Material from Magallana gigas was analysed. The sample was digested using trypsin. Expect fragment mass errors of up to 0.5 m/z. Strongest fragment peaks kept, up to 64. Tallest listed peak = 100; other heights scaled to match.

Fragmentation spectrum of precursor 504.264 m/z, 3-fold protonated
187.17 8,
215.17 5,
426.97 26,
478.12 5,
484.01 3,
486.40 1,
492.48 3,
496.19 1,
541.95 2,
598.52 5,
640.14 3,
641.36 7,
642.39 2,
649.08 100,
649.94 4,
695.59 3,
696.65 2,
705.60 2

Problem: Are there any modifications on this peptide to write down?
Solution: No, nothing to report.

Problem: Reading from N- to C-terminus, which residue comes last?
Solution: Lysine, symbol K.

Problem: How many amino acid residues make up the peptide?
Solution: A total of 12 residues.

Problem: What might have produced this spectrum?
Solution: TLTLDDLKDWYK
Certainty: 99%

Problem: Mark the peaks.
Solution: 187.17 is a2, 215.17 is b2, 426.97 is y6++, 496.19 is y3, 541.95 is y8++, 598.52 is y9++, 641.36 is b6-H2O, 642.39 is b6-H2O isotope, 649.08 is y10++

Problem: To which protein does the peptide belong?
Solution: Nardilysin (A0A8W8J0G1), residues 919 to 930.

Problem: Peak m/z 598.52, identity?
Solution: Ion: y9++. m/z: 598.52. Corresponds to the last 9 residues (LDDLKDWYK), charge 2+.